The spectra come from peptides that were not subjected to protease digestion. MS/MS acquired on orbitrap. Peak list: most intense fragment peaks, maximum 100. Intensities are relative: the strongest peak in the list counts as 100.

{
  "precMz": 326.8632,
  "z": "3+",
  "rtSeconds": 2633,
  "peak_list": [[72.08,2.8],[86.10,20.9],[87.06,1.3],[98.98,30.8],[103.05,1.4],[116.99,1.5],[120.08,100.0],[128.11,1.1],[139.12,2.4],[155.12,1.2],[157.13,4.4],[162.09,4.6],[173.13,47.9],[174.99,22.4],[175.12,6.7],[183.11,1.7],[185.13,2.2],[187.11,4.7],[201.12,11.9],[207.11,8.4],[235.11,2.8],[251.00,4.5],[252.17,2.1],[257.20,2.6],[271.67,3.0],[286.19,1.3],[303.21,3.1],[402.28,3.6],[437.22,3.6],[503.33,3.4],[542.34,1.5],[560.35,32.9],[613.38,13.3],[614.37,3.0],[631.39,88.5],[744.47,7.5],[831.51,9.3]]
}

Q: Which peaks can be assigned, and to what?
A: 72.08: immonium V, 86.10: immonium L/I, 120.08: immonium F, 157.13: int. IA-CO, 173.13: int. SI-CO, 175.12: y1, 183.11: int. SI-H2O, 185.13: int. IA, 201.12: int. SI, 207.11: a2, 235.11: b2, 252.17: y4++, 271.67: y5-H2O++, 286.19: y2-NH3, 303.21: y2, 402.28: y3, 503.33: y4, 542.34: y5-H2O, 560.35: y5, 613.38: y6-H2O, 614.37: y6-NH3, 631.39: y6, 744.47: y7, 831.51: y8

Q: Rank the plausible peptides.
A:
#1 FSIAGTVKR	high

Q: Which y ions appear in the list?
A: y1, y2, y3, y4, y5, y6, y7 and y8.

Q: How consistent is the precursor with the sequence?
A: The error is +2.0 ppm, given a calculated m/z of 326.8625.

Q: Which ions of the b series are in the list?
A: b2.

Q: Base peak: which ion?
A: m/z 120.08, ion immonium F, the immonium ion of phenylalanine.